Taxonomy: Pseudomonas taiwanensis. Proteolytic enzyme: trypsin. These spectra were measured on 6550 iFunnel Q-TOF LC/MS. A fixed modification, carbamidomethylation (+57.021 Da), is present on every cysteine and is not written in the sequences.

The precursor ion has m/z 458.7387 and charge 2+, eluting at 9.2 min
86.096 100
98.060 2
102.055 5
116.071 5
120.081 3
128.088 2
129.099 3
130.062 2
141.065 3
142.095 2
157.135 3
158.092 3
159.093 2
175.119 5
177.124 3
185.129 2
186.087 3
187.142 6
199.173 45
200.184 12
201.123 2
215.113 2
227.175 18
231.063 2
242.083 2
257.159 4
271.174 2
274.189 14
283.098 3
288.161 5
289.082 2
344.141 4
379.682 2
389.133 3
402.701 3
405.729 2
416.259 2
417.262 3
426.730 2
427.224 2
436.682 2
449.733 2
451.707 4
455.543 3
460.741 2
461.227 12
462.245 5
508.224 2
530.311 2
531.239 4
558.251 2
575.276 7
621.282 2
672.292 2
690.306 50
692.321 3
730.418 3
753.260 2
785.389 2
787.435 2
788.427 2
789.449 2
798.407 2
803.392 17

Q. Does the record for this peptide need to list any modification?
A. Yes, the peptide carries deamidation on N4.

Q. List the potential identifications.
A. ILDN[Deamidated]GEVR
Reliability: 90%

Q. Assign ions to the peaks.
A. 175.119 [y1], 274.189 [y2], 575.276 [y5], 690.306 [y6], 803.392 [y7], 227.175 [b2], 158.092 [y1-NH3], 257.159 [y2-NH3], 558.251 [y5-NH3], 672.292 [y6-H2O], 785.389 [y7-H2O], 449.733 [precursor-H2O(2+)], 231.063 [internal-DN[Deamidated]], 86.096 [immonium L/I], 102.055 [immonium E]

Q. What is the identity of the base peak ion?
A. The peak at m/z 86.096 comes from immonium L/I, that is, the immonium ion of leucine or isoleucine.

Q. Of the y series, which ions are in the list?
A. y1, y2, y5, y6 and y7.

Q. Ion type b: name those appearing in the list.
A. b2.